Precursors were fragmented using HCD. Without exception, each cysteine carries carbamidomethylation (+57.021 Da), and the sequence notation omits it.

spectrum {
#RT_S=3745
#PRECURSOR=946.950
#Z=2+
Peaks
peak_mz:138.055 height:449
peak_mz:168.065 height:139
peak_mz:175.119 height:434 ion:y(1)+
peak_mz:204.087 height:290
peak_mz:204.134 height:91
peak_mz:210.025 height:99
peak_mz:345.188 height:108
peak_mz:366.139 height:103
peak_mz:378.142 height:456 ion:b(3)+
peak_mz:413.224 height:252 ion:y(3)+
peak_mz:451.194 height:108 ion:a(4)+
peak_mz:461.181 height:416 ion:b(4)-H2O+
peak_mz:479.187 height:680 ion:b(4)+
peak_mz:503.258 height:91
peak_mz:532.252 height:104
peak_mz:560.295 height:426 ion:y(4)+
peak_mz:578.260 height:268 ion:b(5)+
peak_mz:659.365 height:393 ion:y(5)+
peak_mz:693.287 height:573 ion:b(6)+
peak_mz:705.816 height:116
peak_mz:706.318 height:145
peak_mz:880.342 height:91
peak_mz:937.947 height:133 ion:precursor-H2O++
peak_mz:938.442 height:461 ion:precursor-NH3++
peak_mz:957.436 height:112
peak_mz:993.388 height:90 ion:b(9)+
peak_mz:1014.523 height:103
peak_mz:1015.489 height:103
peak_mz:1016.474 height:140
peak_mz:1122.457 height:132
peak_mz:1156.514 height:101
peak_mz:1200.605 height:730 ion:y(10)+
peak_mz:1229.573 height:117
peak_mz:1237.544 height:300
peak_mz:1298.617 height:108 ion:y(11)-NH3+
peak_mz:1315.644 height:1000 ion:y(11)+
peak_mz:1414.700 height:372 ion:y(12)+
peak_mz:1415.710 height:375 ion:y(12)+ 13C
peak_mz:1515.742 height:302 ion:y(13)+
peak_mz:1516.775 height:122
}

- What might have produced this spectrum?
  (pyro)-QEHTVDGENQIVFTHR, probability 99%